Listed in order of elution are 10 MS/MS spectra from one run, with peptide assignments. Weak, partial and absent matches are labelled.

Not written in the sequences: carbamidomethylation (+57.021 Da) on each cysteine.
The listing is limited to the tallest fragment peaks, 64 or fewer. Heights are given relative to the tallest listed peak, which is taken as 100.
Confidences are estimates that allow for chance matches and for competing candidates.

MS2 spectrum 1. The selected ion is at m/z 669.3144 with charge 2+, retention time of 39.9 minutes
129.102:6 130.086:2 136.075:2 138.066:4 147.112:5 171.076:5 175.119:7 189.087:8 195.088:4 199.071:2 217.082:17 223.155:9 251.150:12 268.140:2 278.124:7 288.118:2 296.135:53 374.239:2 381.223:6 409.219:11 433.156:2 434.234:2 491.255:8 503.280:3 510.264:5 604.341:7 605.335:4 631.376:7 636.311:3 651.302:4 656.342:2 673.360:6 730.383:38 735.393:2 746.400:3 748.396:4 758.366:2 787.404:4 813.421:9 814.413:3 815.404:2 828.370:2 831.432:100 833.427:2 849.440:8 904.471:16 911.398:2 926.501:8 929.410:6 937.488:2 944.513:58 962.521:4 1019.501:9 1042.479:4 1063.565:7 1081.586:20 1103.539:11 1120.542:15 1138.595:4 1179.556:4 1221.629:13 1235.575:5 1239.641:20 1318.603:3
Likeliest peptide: TGHLTGS(ph)IGSTAR
ID confidence: very strong
Chemical formula: C51H89N18O22P
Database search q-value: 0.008
Annotated peaks: {"831.43": "y9-H3PO4", "944.51": "y10-H3PO4", "296.14": "b3", "730.38": "y8-H3PO4", "1081.59": "y11-H3PO4", "251.15": "internal HL", "409.22": "b4", "223.16": "internal HL-CO", "491.26": "y5", "189.09": "internal ST", "604.34": "y6", "175.12": "y1", "278.12": "b3-H2O", "673.36": "y7-H3PO4", "381.22": "a4", "929.41": "y9", "510.26": "b5", "171.08": "internal ST-H2O", "1138.60": "y12-H3PO4", "1179.56": "y11", "195.09": "internal GH", "1042.48": "y10", "636.31": "b7-H3PO4", "268.14": "a3", "434.23": "y4", "828.37": "y8", "911.40": "y9-H2O"}

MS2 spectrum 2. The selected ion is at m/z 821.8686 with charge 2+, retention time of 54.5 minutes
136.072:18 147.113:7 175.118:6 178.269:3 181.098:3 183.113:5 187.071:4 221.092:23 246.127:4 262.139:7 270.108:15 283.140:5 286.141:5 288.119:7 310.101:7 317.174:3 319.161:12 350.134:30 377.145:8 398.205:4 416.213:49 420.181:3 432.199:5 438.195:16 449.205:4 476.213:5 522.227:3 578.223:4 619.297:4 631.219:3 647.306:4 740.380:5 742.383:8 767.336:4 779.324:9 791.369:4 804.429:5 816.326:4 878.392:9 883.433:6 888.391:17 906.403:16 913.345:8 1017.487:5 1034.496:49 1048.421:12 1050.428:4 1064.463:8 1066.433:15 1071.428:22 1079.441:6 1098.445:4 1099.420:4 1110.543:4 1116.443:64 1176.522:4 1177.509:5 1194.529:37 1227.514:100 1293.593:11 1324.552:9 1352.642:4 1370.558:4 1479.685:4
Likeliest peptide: unknown

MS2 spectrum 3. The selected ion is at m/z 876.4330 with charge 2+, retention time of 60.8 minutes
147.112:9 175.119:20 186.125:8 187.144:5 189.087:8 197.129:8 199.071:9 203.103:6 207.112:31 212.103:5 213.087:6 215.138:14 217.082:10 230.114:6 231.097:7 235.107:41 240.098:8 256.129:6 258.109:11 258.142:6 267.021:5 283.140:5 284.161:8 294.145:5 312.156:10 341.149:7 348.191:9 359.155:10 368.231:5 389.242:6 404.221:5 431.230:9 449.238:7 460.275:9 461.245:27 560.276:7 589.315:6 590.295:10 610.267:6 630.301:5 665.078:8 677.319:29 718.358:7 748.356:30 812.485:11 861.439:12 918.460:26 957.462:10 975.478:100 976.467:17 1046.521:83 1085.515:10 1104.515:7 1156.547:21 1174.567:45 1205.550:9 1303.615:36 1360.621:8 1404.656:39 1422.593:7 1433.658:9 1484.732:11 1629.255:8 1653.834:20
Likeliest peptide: AYLTEQAGGLASEGTQR
ID confidence: very strong
Chemical formula: C73H118N22O28
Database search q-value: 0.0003
Termini: one end was not made by the enzyme
Annotated peaks: {"975.48": "y10", "1046.52": "y11", "1174.57": "y12", "235.11": "b2", "1404.66": "y14", "1303.62": "y13", "207.11": "a2", "748.36": "y7", "677.32": "y6", "461.25": "y4", "918.46": "y9", "175.12": "y1", "215.14": "internal LT", "861.44": "y8", "258.11": "internal EQ", "957.46": "y10-H2O", "590.30": "y5", "359.16": "internal TEQ", "217.08": "internal SE", "199.07": "internal SE-H2O", "431.23": "y8^2", "348.19": "b3", "189.09": "internal SE-CO", "240.10": "internal EQ-H2O", "197.13": "internal LT-H2O", "231.10": "internal TE", "449.24": "b4", "560.28": "b5-H2O", "213.09": "internal TE-H2O", "203.10": "internal TE-CO", "230.11": "internal TQ", "404.22": "y3", "187.14": "internal LT-CO", "212.10": "internal TQ-H2O"}

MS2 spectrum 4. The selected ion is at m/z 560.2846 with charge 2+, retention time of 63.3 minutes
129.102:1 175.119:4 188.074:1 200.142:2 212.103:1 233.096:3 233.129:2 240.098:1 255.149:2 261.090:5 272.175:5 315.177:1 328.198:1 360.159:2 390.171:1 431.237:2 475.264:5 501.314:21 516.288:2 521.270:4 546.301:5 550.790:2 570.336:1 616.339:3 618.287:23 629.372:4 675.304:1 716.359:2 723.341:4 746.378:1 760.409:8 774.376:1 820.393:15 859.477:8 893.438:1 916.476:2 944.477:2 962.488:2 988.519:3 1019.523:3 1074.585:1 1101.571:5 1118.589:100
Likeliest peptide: MATVTAYSFK selected as M+1
ID confidence: weak
Annotated peaks: {"916.48": "y8", "716.36": "y6", "129.10": "y1-H2O"}

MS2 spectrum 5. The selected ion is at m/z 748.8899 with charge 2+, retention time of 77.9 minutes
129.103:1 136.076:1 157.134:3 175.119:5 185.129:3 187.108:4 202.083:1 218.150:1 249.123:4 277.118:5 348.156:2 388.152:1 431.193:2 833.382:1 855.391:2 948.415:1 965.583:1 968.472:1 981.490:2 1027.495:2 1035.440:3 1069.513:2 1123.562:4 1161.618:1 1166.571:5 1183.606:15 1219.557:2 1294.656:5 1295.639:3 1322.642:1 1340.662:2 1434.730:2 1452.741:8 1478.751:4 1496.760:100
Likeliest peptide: no confident match

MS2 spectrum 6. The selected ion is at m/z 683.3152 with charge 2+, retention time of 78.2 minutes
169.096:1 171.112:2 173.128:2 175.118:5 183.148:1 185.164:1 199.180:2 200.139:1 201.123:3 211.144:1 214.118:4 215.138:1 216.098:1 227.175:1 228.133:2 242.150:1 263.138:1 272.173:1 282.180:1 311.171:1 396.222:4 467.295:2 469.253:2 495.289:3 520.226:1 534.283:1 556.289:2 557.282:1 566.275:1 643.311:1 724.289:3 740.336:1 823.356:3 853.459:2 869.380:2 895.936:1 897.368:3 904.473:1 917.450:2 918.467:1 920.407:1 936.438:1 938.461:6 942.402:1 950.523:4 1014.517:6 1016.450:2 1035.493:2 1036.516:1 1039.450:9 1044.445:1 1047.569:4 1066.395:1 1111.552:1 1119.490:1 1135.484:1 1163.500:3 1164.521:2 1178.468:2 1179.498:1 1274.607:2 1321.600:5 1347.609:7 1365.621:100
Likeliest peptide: unassigned

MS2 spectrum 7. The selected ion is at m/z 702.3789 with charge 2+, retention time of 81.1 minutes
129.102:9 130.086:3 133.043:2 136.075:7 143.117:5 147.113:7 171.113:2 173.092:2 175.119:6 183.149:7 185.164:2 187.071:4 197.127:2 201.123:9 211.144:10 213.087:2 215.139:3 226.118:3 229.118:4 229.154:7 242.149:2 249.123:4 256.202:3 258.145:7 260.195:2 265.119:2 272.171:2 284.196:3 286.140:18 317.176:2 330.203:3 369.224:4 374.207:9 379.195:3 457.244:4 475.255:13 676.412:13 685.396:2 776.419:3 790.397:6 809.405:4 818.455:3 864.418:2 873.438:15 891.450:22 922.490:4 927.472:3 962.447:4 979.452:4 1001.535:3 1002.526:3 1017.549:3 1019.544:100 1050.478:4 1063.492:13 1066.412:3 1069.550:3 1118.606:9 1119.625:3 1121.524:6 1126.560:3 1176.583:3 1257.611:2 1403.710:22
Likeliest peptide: GDIVPLQIQVGDK, carrying a sodium ion in place of a proton (+21.982 Da) at an undetermined site
ID confidence: weak
Annotated peaks: {"1019.54": "y9", "286.14": "b3", "1118.61": "y10", "129.10": "y1-H2O", "258.15": "a3", "147.11": "y1", "809.41": "y7", "922.49": "y8", "1002.53": "y9-NH3", "130.09": "y1-NH3", "1001.54": "y9-H2O"}

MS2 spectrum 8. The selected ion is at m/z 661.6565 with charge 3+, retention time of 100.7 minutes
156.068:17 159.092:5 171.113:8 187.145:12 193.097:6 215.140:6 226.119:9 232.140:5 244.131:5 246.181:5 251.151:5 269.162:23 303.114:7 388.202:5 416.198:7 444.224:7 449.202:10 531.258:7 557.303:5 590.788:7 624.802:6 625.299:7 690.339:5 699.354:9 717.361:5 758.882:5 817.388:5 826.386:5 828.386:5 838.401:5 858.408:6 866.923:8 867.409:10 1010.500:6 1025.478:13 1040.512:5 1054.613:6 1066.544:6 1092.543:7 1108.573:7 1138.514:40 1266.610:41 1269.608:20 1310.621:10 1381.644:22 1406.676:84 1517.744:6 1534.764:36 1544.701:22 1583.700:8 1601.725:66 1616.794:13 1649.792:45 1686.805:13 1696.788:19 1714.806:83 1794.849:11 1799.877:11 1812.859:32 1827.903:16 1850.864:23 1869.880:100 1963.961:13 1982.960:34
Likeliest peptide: LGYDKPELALQSVFDIH plus a calcium ion in place of two protons (+37.947 Da), site not determined
ID confidence: strong
Annotated peaks: {"1869.88": "y16", "1406.68": "y12", "1714.81": "b15", "1649.79": "y14", "1266.61": "b11", "1534.76": "y13", "1982.96": "parent", "1812.86": "y15", "269.16": "y2", "1696.79": "b15-H2O", "1827.90": "b16", "1686.81": "a15", "1794.85": "y15-H2O", "449.20": "b4", "699.35": "y6-H2O", "171.11": "b2", "531.26": "y4", "625.30": "b11-NH3^2", "624.80": "b11-H2O^2", "1517.74": "y13-NH3", "251.15": "y2-H2O", "758.88": "y13-H2O^2", "244.13": "internal DK", "717.36": "y6", "828.39": "y7-NH3"}

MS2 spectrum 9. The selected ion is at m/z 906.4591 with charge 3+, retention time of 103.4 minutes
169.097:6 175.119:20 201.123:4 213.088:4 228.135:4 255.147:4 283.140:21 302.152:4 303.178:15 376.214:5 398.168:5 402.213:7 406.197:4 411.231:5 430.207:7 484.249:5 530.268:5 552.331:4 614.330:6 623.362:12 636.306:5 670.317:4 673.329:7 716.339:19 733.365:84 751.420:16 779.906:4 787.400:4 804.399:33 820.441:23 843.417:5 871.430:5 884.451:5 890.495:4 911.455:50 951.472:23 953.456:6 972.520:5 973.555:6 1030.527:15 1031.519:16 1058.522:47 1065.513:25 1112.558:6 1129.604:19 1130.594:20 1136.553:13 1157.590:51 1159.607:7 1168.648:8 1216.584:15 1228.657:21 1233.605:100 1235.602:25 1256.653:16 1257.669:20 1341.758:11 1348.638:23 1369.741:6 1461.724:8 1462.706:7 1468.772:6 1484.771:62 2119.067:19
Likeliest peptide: RPANLAQCFVVIN(deam)PANFAPGFEQR
ID confidence: strong
Chemical formula: C122H185N35O34S
Annotated peaks: {"1233.61": "y11", "733.37": "y6", "1484.77": "b13", "1157.59": "b10", "911.46": "b8", "1058.52": "b9", "804.40": "y7", "1065.51": "y9", "1348.64": "y12", "951.47": "y8", "283.14": "internal PAN", "1228.66": "a11", "175.12": "y1", "716.34": "y6-NH3", "1256.65": "b11", "751.42": "b7", "1030.53": "a9", "1216.58": "y11-NH3", "303.18": "y2", "1136.55": "y10", "623.36": "b6", "1461.72": "y13", "430.21": "internal PANF", "1369.74": "b12", "169.10": "internal PA", "376.21": "b7^2", "398.17": "internal N(deam)PAN", "636.31": "y5", "228.14": "internal NL", "213.09": "internal N(deam)P", "302.15": "internal PGF", "552.33": "b5"}

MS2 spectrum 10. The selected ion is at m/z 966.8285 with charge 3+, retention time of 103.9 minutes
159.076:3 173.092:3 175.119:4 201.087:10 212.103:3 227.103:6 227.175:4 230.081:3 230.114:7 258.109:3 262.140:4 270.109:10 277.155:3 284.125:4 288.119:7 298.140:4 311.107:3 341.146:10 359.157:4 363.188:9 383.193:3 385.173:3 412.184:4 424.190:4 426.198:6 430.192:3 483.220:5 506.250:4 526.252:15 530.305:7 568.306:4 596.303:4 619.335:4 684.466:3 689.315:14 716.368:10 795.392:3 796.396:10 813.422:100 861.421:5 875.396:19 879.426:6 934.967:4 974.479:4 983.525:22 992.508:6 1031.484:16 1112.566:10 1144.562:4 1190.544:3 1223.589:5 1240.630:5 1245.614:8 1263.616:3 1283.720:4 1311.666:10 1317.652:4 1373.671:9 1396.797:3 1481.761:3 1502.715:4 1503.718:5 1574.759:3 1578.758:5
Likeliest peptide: YLTQLMEIPEAQGLAQEGIPGEVQQR
ID confidence: very strong
Chemical formula: C126H204N34O42S
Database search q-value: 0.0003
Termini: one end was not made by the enzyme
Annotated peaks: {"813.42": "y7", "983.53": "y9", "1112.57": "y10", "201.09": "internal EA", "716.37": "y6", "1311.67": "y12", "796.40": "y7-NH3", "230.11": "internal TQ", "530.31": "y4", "227.10": "internal PE", "992.51": "b8", "879.43": "b7", "426.20": "internal PEAQ", "1240.63": "y11", "483.22": "internal PEAQG", "1223.59": "y11-NH3", "861.42": "b7-H2O", "298.14": "internal PEA", "284.13": "internal PGE", "175.12": "y1", "596.30": "internal PEAQGL", "383.19": "internal PGEV", "258.11": "internal QE", "173.09": "internal EA-CO", "277.16": "b2", "1481.76": "y14", "212.10": "internal TQ-H2O"}

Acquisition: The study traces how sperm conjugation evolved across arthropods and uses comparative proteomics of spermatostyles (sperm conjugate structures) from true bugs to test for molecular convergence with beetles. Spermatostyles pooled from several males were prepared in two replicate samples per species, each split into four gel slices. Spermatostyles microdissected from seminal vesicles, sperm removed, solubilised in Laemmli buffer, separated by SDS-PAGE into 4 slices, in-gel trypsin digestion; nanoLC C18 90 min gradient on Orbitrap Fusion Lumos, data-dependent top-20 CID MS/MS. Digestion of the proteins employed trypsin. Spectrometer: Orbitrap Fusion Lumos.